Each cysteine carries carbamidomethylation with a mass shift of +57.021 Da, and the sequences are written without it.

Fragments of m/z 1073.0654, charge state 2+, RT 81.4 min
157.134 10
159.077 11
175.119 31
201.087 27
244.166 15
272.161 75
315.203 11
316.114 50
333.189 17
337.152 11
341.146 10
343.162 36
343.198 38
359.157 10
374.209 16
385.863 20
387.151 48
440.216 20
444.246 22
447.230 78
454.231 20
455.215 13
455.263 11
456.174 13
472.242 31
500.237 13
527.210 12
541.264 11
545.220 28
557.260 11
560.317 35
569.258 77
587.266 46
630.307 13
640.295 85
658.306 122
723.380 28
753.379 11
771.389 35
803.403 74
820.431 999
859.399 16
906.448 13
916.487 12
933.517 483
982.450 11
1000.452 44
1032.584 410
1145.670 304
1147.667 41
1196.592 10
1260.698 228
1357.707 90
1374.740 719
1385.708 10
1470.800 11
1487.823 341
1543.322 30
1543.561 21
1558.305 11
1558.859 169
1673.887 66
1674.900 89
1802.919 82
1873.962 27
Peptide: TGIAEDAINDIVLPYINSAR
Confidence: almost certain, 99%
Could also be: none
Modified residues: none
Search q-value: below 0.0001
Protein: Dipeptidase (FUT82_00965, A0A0B7H1H7)
Measured neutral mass: 2144.116 Da
Labelled peaks: 159.077 b2, 175.119 y1, 201.087 int(AE), 244.166 a3, 272.161 b3, 315.203 a4, 316.114 int(AED), 333.189 y3, 343.162 int(IND), 343.198 b4, 374.209 int(LPY), 387.151 int(AEDA), 444.246 a5, 447.230 y4, 454.231 b5-18, 472.242 b5, 560.317 y5, 569.258 b6-18, 587.266 b6, 630.307 a7, 640.295 b7-18, 658.306 b7, 723.380 y6, 753.379 b8-18, 771.389 b8, 803.403 y7-17, 820.431 y7, 916.487 y8-17, 933.517 y8, 982.450 b10-18, 1000.452 b10, 1032.584 y9, 1145.670 y10, 1260.698 y11, 1357.707 y12-17, 1374.740 y12, 1470.800 y13-17, 1487.823 y13, 1558.859 y14, 1673.887 y15, 1674.900 y15+i, 1802.919 y16, 1873.962 y17

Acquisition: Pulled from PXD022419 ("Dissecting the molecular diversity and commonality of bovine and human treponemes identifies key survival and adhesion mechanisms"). Sample details: organism: Treponema phagedenis; material: cell pellet. Proteins were subjected to digestion with trypsin. The experiment used Q Exactive as its mass spectrometer.